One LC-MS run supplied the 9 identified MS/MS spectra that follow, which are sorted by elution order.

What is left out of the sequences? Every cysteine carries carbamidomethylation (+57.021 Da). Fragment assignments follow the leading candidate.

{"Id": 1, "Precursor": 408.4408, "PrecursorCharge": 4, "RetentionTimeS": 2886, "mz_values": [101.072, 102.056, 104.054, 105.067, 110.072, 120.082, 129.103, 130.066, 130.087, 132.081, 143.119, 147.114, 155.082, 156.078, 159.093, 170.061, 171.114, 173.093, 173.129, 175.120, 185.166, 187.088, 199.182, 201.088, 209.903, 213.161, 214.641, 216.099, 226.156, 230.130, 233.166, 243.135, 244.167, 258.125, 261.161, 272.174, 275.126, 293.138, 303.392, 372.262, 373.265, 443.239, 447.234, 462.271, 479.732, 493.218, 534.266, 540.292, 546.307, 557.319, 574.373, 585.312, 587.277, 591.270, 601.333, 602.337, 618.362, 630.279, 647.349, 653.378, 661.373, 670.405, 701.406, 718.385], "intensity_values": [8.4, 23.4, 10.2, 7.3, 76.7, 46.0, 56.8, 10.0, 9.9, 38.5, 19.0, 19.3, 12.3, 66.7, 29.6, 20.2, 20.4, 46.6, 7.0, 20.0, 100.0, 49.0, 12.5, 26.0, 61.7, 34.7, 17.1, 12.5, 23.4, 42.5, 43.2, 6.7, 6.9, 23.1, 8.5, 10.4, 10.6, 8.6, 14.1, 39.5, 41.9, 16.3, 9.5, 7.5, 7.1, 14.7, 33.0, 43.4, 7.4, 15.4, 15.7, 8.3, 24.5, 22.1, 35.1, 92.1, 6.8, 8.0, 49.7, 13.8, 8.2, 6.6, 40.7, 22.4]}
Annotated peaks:
* 156.08 = y1 +H
* 293.14 = y2 +H
* 493.22 = y4 +AE
* 630.28 = y5 +H
* 479.73 = y8^2+ +AKE
* 587.28 = y10^2+ +SQ
* 258.13 = b2 +AW
* 275.13 = y2-H2O
* 230.13 = a2
* 101.07 = immonium Q
* 102.06 = immonium E
* 110.07 = immonium H
* 159.09 = immonium W
Top hit: AWAESQAKEHAEHH 99%
Molecular formula: C70H99N23O23 | Intensity explained: 21% | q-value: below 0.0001

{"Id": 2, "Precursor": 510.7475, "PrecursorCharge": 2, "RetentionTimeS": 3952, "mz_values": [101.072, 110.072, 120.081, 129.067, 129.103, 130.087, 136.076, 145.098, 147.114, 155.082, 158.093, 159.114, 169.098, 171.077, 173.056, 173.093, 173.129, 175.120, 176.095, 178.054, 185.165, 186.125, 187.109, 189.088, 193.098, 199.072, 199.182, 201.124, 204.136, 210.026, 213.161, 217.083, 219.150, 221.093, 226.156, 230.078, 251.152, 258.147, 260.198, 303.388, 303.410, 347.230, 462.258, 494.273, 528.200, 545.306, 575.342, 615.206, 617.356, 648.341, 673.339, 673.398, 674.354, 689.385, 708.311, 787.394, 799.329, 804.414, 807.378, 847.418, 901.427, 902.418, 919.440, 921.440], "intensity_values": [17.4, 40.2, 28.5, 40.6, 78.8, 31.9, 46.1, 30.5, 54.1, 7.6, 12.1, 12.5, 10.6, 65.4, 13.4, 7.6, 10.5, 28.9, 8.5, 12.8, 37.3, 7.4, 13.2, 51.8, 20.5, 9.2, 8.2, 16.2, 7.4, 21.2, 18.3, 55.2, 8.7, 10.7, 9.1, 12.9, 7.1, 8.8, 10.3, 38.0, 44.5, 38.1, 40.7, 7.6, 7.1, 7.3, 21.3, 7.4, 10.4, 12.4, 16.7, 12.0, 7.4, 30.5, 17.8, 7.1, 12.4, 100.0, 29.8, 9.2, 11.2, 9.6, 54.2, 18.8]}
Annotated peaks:
* 147.11 = y1 +K
* 260.20 = y2 +L
* 347.23 = y3 +S
* 462.26 = y4 +D
* 575.34 = y5 +L
* 689.39 = y6 +N
* 804.41 = y7 +D
* 919.44 = y8 +D
* 217.08 = b2 +TD
* 129.10 = y1-H2O
* 130.09 = y1-NH3
* 787.39 = y7-NH3
* 901.43 = y8-H2O
* 902.42 = y8-NH3
* 199.07 = b2-H2O
* 189.09 = a2
Top hit: TDDNLDSLK 99%
Molecular formula: C41H69N11O19 | Intensity explained: 41% | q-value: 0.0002

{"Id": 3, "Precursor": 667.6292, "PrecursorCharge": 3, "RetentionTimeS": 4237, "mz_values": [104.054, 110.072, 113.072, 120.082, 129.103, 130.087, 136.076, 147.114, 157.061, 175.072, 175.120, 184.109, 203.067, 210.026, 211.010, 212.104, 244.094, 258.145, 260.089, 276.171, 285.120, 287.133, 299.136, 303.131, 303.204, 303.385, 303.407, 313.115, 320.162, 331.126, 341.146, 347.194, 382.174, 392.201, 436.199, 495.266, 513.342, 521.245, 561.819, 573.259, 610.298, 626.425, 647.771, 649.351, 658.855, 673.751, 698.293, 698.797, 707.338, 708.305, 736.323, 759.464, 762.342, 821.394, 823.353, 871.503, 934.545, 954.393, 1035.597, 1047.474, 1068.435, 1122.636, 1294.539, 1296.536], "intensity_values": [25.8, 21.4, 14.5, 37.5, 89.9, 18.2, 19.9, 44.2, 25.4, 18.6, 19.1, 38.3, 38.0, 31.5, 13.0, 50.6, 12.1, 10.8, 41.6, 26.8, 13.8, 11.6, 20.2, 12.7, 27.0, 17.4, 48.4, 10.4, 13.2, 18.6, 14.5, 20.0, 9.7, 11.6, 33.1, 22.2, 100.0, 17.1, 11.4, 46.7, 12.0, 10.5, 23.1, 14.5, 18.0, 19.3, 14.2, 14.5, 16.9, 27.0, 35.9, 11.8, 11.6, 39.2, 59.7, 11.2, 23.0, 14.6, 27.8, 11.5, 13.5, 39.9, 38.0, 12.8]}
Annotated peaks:
* 175.12 = y1 +R
* 276.17 = y2 +T
* 436.20 = y3 +C
* 573.26 = y4 +H
* 287.13 = y4^2+
* 736.32 = y5 +Y
* 823.35 = y6 +S
* 954.39 = y7 +M
* 1068.44 = y8 +N
* 1294.54 = y10 +PE
* 647.77 = y10^2+
* 698.29 = y11^2+ +T
* 762.34 = y12^2+ +K
* 203.07 = b2 +SD
* 260.09 = b3 +G
* 331.13 = b4 +A
* 707.34 = b7 +FKT
* 1047.47 = b10 +PEN
* 313.12 = b4-H2O
* 175.07 = a2
* 303.13 = a4
* 244.09 = internal DGA
* 341.15 = internal PEN
* 104.05 = immonium M
* 110.07 = immonium H
* 120.08 = immonium F
* 136.08 = immonium Y
* 698.80 = y11^2+ M+1
Top hit: SDGAFKTPENMSYHCTR 99%
Molecular formula: C83H125N25O29S2 | Intensity explained: 41% | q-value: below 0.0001

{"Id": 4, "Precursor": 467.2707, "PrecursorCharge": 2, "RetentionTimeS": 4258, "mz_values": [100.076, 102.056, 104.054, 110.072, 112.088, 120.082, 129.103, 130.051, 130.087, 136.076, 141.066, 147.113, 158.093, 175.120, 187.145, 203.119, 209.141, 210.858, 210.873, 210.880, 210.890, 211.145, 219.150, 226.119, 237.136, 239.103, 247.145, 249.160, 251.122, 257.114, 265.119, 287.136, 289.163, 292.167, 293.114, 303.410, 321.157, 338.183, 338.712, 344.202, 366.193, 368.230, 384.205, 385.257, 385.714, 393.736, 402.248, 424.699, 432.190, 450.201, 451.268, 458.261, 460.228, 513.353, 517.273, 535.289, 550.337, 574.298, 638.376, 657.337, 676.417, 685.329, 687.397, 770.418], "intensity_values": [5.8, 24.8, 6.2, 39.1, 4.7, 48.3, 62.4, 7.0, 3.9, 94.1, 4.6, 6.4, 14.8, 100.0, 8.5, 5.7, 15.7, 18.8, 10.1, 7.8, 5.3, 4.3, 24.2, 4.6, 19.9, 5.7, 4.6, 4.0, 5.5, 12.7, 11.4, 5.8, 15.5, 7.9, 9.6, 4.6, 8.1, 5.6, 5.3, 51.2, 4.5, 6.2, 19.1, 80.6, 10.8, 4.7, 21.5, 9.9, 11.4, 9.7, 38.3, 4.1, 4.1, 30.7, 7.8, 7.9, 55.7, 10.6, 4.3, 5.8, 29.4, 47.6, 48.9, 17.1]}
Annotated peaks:
* 175.12 = y1 +R
* 338.18 = y2 +Y
* 451.27 = y3 +I
* 550.34 = y4 +V
* 687.40 = y5 +H
* 344.20 = y5^2+
* 393.74 = y6^2+ +V
* 247.15 = b2 +FV
* 384.21 = b3 +H
* 158.09 = y1-NH3
* 321.16 = y2-NH3
* 366.19 = b3-H2O
* 219.15 = a2
* 458.26 = parent-H2O^2+
* 209.14 = internal VH-CO
* 237.14 = internal VH
* 110.07 = immonium H
* 112.09 = immonium R-NH3
* 120.08 = immonium F
* 136.08 = immonium Y
Top hit: FVHVIYR 99%
Molecular formula: C46H68N12O9 | Intensity explained: 51% | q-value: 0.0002

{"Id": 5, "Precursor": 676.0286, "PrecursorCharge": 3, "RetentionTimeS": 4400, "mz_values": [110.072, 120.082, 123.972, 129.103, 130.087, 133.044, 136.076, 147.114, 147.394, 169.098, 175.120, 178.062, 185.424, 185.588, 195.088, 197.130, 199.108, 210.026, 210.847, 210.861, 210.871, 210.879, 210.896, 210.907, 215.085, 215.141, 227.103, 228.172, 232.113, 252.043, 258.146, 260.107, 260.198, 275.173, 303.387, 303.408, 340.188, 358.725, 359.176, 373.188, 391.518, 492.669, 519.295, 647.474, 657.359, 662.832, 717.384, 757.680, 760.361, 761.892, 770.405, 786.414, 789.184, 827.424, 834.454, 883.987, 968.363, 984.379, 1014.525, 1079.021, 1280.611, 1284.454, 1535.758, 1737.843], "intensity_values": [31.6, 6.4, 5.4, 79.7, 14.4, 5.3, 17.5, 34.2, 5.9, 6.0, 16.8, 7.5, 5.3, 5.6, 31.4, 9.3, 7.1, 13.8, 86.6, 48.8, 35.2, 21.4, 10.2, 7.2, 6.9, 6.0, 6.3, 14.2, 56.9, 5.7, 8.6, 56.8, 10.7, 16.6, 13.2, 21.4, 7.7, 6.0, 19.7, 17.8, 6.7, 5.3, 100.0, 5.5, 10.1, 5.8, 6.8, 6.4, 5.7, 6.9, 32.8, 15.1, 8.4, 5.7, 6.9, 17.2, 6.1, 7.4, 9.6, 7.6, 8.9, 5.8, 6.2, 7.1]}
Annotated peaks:
* 147.11 = y1 +K
* 260.20 = y2 +I
* 657.36 = y11^2+
* 770.41 = y13^2+ +PE
* 834.45 = y14^2+ +K
* 883.99 = y15^2+ +V
* 260.11 = b2 +CV
* 359.18 = b3 +V
* 129.10 = y1-H2O
* 130.09 = y1-NH3
* 761.89 = y13-NH3^2+
* 133.04 = a1
* 232.11 = a2
* 340.19 = internal PEI
Top hit: CVVKPEIVCDRQPANIK 90%
Molecular formula: C86H148N26O26S2 | Intensity explained: 33% | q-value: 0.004

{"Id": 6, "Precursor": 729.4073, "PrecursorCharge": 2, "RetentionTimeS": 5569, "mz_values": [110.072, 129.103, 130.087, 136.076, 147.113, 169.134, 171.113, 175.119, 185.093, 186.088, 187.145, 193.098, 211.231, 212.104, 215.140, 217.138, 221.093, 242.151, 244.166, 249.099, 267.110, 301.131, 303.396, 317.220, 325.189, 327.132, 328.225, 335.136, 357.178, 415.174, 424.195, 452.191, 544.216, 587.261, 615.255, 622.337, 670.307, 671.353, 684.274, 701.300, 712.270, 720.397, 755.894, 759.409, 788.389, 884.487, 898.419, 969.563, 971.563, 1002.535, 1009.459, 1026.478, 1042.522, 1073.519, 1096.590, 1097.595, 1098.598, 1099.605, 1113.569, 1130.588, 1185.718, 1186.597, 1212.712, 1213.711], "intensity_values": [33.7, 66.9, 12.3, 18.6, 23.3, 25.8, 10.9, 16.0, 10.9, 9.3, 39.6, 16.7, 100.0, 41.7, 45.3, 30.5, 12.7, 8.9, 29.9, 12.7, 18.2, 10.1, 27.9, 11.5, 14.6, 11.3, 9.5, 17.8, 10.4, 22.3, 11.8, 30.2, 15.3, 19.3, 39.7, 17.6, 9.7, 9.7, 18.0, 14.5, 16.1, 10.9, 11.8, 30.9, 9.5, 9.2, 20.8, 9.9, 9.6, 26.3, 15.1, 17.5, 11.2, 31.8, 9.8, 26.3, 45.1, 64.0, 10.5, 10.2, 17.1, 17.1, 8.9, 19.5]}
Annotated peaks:
* 147.11 = y1 +K
* 317.22 = y3 +GL
* 759.41 = y7
* 1002.54 = y9 +DK
* 1130.59 = y10 +Q
* 622.34 = y11^2+ +L
* 215.14 = b2 +TL
* 328.23 = b3 +L
* 1042.52 = b9
* 129.10 = y1-H2O
* 130.09 = y1-NH3
* 1113.57 = y10-NH3
* 187.15 = a2
* 720.40 = parent-H2O^2+
Top hit: TLLQDKPDMVGLK 99%
Molecular formula: C64H112N16O20S | Intensity explained: 24% | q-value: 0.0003
Further peaks fit a co-eluting peptide: GYNVQDLYDASSK/2 at m/z 730.34, with b2 221.09, b3 335.14, y6 670.31, y8 898.42, y9 1026.48

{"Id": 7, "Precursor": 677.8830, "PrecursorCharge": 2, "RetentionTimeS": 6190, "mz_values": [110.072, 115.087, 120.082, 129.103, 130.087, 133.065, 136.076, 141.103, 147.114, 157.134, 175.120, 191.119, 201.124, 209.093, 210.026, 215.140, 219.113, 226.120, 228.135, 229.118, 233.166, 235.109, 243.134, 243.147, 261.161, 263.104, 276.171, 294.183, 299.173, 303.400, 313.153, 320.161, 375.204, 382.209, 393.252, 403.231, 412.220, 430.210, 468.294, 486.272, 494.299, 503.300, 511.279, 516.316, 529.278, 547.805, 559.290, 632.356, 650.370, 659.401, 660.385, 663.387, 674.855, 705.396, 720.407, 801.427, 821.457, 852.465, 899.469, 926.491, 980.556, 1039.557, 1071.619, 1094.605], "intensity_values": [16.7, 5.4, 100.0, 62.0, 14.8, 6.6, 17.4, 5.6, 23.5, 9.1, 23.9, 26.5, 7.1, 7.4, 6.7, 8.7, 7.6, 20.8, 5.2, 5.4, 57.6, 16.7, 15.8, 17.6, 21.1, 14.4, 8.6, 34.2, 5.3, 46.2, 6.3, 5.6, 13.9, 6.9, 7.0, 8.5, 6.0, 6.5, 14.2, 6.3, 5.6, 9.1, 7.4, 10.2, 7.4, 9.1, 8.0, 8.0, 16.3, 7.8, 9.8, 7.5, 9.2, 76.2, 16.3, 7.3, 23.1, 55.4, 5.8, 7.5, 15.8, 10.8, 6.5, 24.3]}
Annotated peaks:
* 147.11 = y1 +K
* 294.18 = y2 +F
* 393.25 = y3 +V
* 494.30 = y4 +T
* 705.40 = y6 +PN
* 852.47 = y7 +F
* 980.56 = y8 +K
* 1094.61 = y9 +N
* 547.81 = y9^2+
* 261.16 = b2 +FL
* 375.20 = b3 +N
* 503.30 = b4 +K
* 650.37 = b5 +F
* 129.10 = y1-H2O
* 130.09 = y1-NH3
* 276.17 = y2-H2O
* 243.15 = b2-H2O
* 486.27 = b4-NH3
* 632.36 = b5-H2O
* 233.17 = a2
* 201.12 = internal TV
* 228.14 = internal LN
* 313.15 = internal PNT
* 412.22 = internal PNTV
* 559.29 = internal PNTVF
* 120.08 = immonium F
Top hit: FLNKFPNTVFK 99%
Molecular formula: C67H99N15O15 | Intensity explained: 58% | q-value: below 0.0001

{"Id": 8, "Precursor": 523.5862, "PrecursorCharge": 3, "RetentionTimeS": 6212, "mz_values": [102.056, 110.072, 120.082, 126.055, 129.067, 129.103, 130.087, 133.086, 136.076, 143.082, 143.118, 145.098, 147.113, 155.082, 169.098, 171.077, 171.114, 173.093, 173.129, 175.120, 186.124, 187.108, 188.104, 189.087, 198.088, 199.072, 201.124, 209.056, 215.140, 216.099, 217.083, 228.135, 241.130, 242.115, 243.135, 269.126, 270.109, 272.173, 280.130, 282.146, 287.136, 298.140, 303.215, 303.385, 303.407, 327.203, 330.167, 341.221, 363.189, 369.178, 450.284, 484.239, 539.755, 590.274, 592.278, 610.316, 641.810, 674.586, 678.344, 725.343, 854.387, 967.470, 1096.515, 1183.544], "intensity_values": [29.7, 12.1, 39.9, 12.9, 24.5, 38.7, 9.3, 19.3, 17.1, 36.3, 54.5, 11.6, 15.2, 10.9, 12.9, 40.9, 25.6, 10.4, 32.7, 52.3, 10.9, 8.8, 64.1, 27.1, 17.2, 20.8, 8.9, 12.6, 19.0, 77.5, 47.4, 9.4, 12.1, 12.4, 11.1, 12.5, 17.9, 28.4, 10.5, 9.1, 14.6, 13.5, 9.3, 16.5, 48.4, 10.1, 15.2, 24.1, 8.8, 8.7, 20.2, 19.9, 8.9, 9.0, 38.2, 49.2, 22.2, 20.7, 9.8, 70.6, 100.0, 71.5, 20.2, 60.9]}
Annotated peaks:
* 175.12 = y1 +R
* 303.22 = y2 +K
* 450.28 = y3 +F
* 610.32 = y4 +C
* 725.34 = y5 +D
* 854.39 = y6 +E
* 967.47 = y7 +L
* 484.24 = y7^2+
* 1096.52 = y8 +E
* 1183.54 = y9 +S
* 592.28 = y9^2+
* 641.81 = y10^2+ +V
* 216.10 = b2 +NT
* 287.14 = b3 +A
* 539.76 = y8-H2O^2+
* 198.09 = b2-H2O
* 199.07 = b2-NH3
* 269.13 = b3-H2O
* 270.11 = b3-NH3
* 369.18 = b4-NH3
* 188.10 = a2
* 143.12 = internal AV-CO
* 145.10 = internal TA-CO
* 155.08 = internal TA-H2O
* 169.10 = internal VS-H2O
* 171.11 = internal AV
* 173.09 = internal TA
* 187.11 = internal VS
* 189.09 = internal SE-CO
* 215.14 = internal EL-CO
* 217.08 = internal SE
* 243.14 = internal EL
* 330.17 = internal SEL
* 102.06 = immonium E
* 120.08 = immonium F
Top hit: NTAVSELEDCFKR 99%
Molecular formula: C65H105N19O24S | Intensity explained: 67% | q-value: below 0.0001

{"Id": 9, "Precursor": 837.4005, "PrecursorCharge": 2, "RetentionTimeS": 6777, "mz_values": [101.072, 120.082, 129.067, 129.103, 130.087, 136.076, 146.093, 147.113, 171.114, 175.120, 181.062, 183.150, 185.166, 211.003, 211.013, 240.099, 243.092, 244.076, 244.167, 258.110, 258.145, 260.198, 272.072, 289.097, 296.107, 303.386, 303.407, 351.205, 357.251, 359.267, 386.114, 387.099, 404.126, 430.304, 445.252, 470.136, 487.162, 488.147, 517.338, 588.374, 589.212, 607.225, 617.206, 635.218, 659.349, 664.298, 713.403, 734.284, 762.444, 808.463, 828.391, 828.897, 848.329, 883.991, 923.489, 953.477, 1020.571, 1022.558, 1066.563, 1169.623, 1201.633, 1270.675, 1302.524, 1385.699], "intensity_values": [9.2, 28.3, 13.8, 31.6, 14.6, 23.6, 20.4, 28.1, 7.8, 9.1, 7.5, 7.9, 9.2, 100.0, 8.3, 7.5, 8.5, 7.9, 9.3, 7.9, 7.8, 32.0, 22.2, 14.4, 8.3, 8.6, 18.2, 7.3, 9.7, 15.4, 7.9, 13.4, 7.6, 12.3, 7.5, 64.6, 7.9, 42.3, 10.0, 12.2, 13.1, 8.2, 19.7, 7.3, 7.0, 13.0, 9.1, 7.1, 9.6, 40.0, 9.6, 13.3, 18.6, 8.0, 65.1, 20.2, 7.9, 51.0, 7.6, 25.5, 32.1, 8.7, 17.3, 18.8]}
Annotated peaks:
* 147.11 = y1 +K
* 260.20 = y2 +L
* 359.27 = y3 +V
* 430.30 = y4 +A
* 517.34 = y5 +S
* 588.37 = y6 +A
* 808.46 = y8 +GY
* 923.49 = y9 +D
* 1022.56 = y10 +V
* 1169.62 = y11 +F
* 1270.68 = y12 +T
* 1385.70 = y13 +D
* 289.10 = b2 +QC
* 404.13 = b3 +D
* 129.10 = y1-H2O
* 130.09 = y1-NH3
* 272.07 = b2-NH3
* 386.11 = b3-H2O
* 387.10 = b3-NH3
* 487.16 = b4-H2O
* 488.15 = b4-NH3
* 635.22 = b5-NH3
* 734.28 = b6-NH3
* 848.33 = b7-H2O
* 101.07 = a1
* 828.39 = parent-H2O^2+
* 171.11 = internal AV
* 258.15 = internal SAV
* 120.08 = immonium F
* 136.08 = immonium Y
* 828.90 = parent-H2O^2+ M+1
Top hit: QCDTFVDGYASAVLK 99%
Molecular formula: C73H112N18O25S | Intensity explained: 54% | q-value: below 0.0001

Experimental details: Source species: Drosophila melanogaster. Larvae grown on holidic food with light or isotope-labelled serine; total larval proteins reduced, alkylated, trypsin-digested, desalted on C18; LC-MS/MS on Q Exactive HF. Proteolysis: trypsin. Fragmented by HCD.